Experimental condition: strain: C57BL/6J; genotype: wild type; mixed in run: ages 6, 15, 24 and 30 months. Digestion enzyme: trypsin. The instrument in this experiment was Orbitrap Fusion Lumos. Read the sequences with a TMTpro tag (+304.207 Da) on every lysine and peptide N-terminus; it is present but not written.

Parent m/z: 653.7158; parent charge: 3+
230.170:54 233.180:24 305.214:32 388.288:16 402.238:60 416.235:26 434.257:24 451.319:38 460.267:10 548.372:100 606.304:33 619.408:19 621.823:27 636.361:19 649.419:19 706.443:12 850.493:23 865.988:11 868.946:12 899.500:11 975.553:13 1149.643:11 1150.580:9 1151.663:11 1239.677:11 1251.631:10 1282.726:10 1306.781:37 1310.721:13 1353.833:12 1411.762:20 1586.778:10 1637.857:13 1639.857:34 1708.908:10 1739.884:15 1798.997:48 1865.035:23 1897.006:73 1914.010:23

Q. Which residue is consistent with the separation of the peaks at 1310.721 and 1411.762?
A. Delta = 101.041; match: threonine (T) (residue mass 101.048).

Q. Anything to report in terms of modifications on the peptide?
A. No, nothing to report.

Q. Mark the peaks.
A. {"y2": 548.372, "y1": 451.319, "b3": 606.304, "tag ion": 305.214, "b1": 434.257, "b8": 1411.762, "y3": 649.419, "b7": 1310.721, "y7": 1353.833, "b6": 1239.677, "a7": 1282.726}

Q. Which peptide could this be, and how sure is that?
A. EGDKNSATPK 99%

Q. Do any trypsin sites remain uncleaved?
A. Missed cleavage count: 1; located after K4.

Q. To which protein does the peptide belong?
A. FYN-binding protein 1 (Fyb1, O35601), residues 322 to 331.

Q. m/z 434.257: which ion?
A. At m/z 434.257 the ion is b1, which denotes the first residue (E), charge 1+.